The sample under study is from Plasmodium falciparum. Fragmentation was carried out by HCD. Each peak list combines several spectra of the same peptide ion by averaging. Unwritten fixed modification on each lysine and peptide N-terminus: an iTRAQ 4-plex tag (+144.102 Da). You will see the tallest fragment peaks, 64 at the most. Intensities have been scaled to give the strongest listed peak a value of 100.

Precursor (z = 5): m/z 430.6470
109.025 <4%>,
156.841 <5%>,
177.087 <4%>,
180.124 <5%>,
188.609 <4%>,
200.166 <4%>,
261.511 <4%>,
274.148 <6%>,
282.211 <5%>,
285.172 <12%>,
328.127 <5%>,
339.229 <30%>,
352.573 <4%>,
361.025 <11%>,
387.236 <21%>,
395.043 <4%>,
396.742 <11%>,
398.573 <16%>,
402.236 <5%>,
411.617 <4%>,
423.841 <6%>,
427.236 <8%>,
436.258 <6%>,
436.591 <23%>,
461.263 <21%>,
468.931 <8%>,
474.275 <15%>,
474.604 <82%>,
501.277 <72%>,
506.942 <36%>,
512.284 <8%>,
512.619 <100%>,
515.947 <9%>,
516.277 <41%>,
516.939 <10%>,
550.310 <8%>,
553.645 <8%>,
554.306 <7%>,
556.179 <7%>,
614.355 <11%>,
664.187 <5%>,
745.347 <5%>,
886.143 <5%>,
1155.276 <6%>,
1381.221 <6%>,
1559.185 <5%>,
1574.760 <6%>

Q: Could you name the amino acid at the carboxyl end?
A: It is lysine (K).

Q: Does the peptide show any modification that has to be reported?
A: No, none to report.

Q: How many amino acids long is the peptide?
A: The peptide has 13 residues.

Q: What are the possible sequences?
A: EININNNKEDNKK
Probability: 0.99

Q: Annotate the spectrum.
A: 512.619 y9+++; 474.604 y8+++; 501.277 b3+; 339.229 y3++; 436.591 y7+++; 387.236 b2+; 461.263 y5++; 398.573 y6+++; 614.355 b4+; 396.742 y4++; 427.236 precursor-NH3^5; 550.310 y10+++; 274.148 b1+; 282.211 y2++

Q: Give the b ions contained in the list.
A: b1, b2, b3 and b4.

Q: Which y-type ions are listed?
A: y2, y3, y4, y5, y6, y7, y8, y9 and y10.

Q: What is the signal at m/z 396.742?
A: That's y4++ at m/z 396.742, in other words the last 4 residues (DNKK), charge 2+.